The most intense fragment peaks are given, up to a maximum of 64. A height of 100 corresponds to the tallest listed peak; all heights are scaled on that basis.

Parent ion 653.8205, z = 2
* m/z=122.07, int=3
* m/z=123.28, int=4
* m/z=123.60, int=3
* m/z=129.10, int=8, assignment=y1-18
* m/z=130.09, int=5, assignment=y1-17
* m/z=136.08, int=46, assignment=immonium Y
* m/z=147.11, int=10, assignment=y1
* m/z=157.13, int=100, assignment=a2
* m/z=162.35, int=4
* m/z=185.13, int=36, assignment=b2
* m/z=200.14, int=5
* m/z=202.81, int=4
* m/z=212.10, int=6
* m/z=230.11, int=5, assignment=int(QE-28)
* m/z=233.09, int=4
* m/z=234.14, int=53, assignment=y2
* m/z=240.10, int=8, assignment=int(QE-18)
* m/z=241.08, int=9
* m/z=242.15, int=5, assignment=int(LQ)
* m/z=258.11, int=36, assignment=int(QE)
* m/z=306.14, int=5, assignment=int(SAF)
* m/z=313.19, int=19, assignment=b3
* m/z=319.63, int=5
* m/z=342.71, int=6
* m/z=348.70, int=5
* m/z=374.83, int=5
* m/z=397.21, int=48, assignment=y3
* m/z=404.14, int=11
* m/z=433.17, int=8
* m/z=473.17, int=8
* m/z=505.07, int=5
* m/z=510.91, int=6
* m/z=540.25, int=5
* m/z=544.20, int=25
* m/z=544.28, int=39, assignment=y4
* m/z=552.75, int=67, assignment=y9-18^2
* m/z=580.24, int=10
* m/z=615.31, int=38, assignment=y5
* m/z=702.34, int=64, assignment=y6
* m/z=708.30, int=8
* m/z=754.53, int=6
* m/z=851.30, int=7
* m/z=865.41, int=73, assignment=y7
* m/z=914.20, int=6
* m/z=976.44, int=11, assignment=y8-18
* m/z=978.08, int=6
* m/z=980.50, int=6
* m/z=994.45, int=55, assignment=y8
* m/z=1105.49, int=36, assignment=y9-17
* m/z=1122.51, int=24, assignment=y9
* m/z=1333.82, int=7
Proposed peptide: ALQEYSAFYSK
Probability correct: 99%
Mods: none | Elemental formula: C61H87N13O19 | Calculated monoisotopic mass: 1305.6241 Da | Precursor mass error: +1.8 ppm | Protein: Poly(3-hydroxyalkanoate) polymerase subunit PhaE (THSYN_06905, A0A2K8UGH2) | Measured neutral mass: 1305.626 Da

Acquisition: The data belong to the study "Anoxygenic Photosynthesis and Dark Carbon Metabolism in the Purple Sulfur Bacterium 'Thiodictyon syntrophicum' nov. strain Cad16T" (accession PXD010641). The sample was obtained from Candidatus Thiodictyon syntrophicum str. Cad16. Sample details: strain: Cad16T; genome: GCA_002813775.1; material: cells from in situ dialysis bag culture; medium: autotrophic Pfennig's medium II; setting: Lake Cadagno chemocline, in situ. Enzyme used for proteolysis: trypsin. The peptide ions were fragmented by HCD; the mass spectrometer was Q Exactive.